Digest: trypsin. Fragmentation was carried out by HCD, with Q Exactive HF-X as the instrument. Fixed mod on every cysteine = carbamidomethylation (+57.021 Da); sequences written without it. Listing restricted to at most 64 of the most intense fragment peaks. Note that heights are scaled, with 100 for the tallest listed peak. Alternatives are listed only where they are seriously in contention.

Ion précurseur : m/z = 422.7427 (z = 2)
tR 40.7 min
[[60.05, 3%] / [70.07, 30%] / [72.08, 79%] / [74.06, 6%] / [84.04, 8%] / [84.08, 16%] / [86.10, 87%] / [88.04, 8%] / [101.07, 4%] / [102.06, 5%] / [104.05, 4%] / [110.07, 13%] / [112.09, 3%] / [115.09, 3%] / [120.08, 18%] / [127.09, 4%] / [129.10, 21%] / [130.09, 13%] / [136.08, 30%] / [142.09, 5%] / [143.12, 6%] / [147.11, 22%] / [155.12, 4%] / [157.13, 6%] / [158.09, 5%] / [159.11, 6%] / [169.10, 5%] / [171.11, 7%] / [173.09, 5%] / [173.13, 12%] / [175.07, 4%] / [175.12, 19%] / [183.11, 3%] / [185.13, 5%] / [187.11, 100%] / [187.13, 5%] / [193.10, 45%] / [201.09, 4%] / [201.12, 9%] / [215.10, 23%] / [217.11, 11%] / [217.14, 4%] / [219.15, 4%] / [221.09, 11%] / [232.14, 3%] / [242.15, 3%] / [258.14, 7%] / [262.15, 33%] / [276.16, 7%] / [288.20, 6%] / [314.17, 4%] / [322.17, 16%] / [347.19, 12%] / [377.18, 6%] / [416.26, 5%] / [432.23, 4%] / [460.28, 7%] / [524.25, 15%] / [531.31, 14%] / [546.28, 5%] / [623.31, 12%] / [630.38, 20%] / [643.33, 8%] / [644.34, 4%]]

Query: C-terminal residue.
Lysine, symbol K.

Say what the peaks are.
[(147.11, "y1 +K"), (276.16, "y2 +E"), (347.19, "y3 +A"), (460.28, "y4 +I"), (531.31, "y5 +A"), (630.38, "y6 +V"), (215.10, "b2 +DV"), (314.17, "b3 +V"), (129.10, "y1-H2O"), (130.09, "y1-NH3"), (258.14, "y2-H2O"), (88.04, "a1"), (187.11, "a2"), (143.12, "internal VA-CO"), (157.13, "internal AI-CO"), (171.11, "internal VA"), (173.09, "internal AE-CO"), (185.13, "internal AI"), (201.09, "internal AE"), (72.08, "immonium V"), (84.04, "immonium E-H2O"), (84.08, "immonium K-NH3"), (86.10, "immonium L/I"), (102.06, "immonium E")]

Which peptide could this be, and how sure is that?
DVVAIAEK
How sure: firm

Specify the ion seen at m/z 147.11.
It is y1 at m/z 147.11: the last residue (K), charge 1+.